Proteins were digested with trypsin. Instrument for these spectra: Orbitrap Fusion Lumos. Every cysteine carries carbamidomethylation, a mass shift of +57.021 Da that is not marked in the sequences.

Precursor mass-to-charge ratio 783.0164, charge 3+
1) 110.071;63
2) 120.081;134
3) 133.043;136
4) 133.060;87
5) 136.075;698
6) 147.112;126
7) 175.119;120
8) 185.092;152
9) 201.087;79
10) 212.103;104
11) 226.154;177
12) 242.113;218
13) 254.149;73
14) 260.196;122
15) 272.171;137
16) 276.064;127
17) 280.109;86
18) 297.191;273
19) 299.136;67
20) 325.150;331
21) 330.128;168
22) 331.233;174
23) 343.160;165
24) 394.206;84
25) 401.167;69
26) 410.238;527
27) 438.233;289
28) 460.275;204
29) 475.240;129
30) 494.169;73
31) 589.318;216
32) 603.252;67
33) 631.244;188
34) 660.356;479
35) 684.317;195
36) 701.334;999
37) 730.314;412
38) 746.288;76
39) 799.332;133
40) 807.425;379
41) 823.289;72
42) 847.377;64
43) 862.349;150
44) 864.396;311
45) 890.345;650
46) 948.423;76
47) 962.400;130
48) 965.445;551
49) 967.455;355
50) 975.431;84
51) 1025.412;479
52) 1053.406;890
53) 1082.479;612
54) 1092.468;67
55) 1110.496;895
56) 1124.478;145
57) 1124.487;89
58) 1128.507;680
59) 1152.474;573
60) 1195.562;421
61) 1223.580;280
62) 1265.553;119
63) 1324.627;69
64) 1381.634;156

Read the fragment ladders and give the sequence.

With a charge of 3+, the precursor at m/z 783.0164 amounts to 2346.027 Da as a neutral molecule.

y-ion series, C-terminus onward, starting at 19.018 (water plus a proton):
y1 147.112: +128.094 = K
y2 260.196: +113.084 = L/I
y3 331.233: +71.037 = A
y4 460.275: +129.042 = E
y5 589.318: +129.043 = E
y6 660.356: +71.038 = A
y7 807.425: +147.069 = F
y8 967.455: +160.030 = C(+57.02)
y9 1082.479: +115.024 = D
y10 1195.562: +113.083 = L/I
The whole peptide (MH+) lies 1151.47 above the last y ion, matching a stretch that the mass alone does not identify

b series | from N-terminus | start H+ (1.007):
b(n) 631.244: +630.237 = a stretch that the mass alone does not identify
b(n) 730.314: +99.070 = V
b(n) 890.345: +160.031 = C(+57.02)
b(n) 1053.406: +163.061 = Y
b(n) 1152.474: +99.068 = V
b(n) 1265.553: +113.079 = L/I

So far the sequence reads {630.237}VCYVLDCFAEEALK, with masses in place of the unread parts. Leu and Ile weigh the same, so both are written L.

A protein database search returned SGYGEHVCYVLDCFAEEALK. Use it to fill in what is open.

630.237: SGYGEH, 630.240 by calculation
The whole peptide comes to 2346.030 Da, against 2346.027 measured.

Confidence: 0.99
Identified fragments: 110.071: Imm-H, 120.081: Imm-F, 133.043: Imm-C(cam), 136.075: Imm-Y, 147.112: y1, 201.087: internal AE, 260.196: y2, 276.064: internal DC, 330.128: internal AEE, 331.233: y3, 401.167: internal AEEA, 460.275: y4, 494.169: internal DCFA, 589.318: y5, 603.252: a6, 631.244: b6, 660.356: y6, 730.314: b7, 807.425: y7, 862.349: a8, 890.345: b8, 967.455: y8, 1025.412: a9, 1053.406: b9, 1082.479: y9, 1124.478: a10, 1152.474: b10, 1195.562: y10, 1265.553: b11